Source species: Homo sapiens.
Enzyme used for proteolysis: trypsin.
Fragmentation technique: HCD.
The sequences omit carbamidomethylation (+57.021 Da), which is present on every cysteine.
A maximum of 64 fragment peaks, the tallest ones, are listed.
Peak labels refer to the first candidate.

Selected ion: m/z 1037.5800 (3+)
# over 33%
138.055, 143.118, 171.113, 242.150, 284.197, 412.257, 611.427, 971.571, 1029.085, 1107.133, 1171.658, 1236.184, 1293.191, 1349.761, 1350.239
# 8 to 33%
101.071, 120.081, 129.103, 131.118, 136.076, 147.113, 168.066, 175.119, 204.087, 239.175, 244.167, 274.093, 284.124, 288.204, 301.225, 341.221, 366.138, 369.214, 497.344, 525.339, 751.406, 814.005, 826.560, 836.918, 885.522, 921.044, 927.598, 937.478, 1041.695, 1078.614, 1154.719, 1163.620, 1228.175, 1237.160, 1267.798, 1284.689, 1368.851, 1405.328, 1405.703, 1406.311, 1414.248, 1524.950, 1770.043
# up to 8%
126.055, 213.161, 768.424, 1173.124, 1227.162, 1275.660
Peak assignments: 175.119 -> y1, 288.204 -> y2, 611.427 -> y5, 826.560 -> y7, 927.598 -> y8, 1154.719 -> y10, 1267.798 -> y11, 1368.851 -> y12, 1524.950 -> y14, 1770.043 -> y17, 885.522 -> y17^2+, 921.044 -> y18^2+, 971.571 -> y19^2+, 1029.085 -> y20^2+, 1078.614 -> y21^2+, 1107.133 -> y22^2+, 1171.658 -> y23^2+, 1236.184 -> y24^2+, 1293.191 -> y25^2+, 171.113 -> b2, 284.197 -> b3, 412.257 -> b4, 525.339 -> b5, 768.424 -> b7, 497.344 -> y4-NH3, 1227.162 -> y24-H2O^2+, 1284.689 -> y25-NH3^2+, 751.406 -> b7-NH3, 937.478 -> b9-NH3, 143.118 -> a2, 213.161 -> int(VL), 242.150 -> int(LQ), 341.221 -> int(VLQ), 101.071 -> immonium Q
Peptide candidates:
#1 AVLQLNEEGVDTAGSTGVTLNLTSKPIILR via the M+1 peak | probable, 90%
Modifications: none
Theoretical neutral mass: 3108.7030 Da
Cleavages seen: 21 of 29
Protein: Corticosteroid-binding globulin (SERPINA6, P08185)
Residues: 349-378
Protein's organism: Homo sapiens
Observed mass: 3109.718 Da (M+1 peak)